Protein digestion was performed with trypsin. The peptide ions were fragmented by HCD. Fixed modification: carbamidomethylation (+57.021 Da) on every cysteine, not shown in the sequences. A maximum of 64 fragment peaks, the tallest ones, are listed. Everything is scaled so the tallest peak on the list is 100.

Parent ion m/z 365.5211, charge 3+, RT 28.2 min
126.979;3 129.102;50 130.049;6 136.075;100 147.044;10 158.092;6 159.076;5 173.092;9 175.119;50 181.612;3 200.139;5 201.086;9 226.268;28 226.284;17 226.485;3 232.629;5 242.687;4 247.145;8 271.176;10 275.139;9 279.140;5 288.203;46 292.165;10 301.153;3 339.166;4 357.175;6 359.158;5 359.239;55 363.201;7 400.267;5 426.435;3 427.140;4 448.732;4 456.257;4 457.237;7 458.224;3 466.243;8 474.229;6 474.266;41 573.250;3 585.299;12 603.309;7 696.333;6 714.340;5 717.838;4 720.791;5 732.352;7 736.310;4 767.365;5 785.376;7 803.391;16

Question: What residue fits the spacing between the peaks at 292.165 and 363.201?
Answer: The residue matching the gap of 71.036 is alanine (A), residue mass 71.037.

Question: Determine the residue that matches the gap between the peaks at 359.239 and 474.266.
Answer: The residue mass of aspartate (D) is 115.027, which matches the gap of 115.027.

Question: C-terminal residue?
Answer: Arginine (R)

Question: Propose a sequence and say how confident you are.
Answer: YKAEEDALR
Assignment confidence: very high
Also possible: none

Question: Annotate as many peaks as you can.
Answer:
136.075	immonium Y
359.239	y3
175.119	y1
288.203	y2
474.266	y4
803.391	y7
585.299	y5-H2O
271.176	y2-NH3
292.165	b2
201.086	int. AE
275.139	b2-NH3
173.092	int. AE-CO
466.243	y8++
363.201	b3
732.352	y6
785.376	y7-H2O
457.237	y4-NH3
603.309	y5
158.092	y1-NH3
474.229	b4-H2O
200.139	int. KA
714.340	y6-H2O
736.310	b6
456.257	y4-H2O
458.224	int. KAEE

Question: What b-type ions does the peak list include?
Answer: b2, b3 and b6.